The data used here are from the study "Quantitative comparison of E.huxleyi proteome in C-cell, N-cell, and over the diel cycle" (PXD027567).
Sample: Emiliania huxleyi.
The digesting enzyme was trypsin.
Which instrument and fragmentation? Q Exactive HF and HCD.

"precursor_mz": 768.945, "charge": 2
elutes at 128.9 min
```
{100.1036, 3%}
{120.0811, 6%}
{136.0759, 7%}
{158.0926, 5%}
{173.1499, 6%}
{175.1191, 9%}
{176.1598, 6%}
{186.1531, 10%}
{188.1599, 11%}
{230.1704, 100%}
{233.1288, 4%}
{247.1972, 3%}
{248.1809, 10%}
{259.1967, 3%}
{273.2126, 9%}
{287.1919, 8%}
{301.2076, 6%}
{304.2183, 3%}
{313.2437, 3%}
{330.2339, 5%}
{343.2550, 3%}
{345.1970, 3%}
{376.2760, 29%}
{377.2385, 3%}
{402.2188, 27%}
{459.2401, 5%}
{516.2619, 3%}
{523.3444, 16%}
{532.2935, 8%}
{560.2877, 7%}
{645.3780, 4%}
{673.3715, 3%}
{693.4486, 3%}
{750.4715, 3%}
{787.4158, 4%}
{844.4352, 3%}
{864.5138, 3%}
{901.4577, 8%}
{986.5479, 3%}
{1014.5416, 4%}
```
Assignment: [+229.1629]-GDGTLNGGIFK[+229.1629]
P(correct): 99%
Modified residues: a TMT 6/10/11-plex tag on the N-terminus and a TMT 6/10/11-plex tag on K11
Formula: C63[13C]8H115N15[15N]2O20
Theoretical neutral mass: 1535.8713 Da
Bond coverage: 10 of 10
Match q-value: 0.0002
Peak annotations: 376.2760 (y(1)) | 523.3444 (y(2)) | 693.4486 (y(4)) | 750.4715 (y(5)) | 864.5138 (y(6)) | 287.1919 (b(1)) | 402.2188 (b(2)) | 459.2401 (b(3)) | 560.2877 (b(4)) | 673.3715 (b(5)) | 787.4158 (b(6)) | 844.4352 (b(7)) | 901.4577 (b(8)) | 1014.5416 (b(9)) | 259.1967 (a(1)) | 532.2935 (a(4)) | 645.3780 (a(5)) | 986.5479 (a(9)) | 120.0811 (Imm-F) | 230.1704 (intact tag)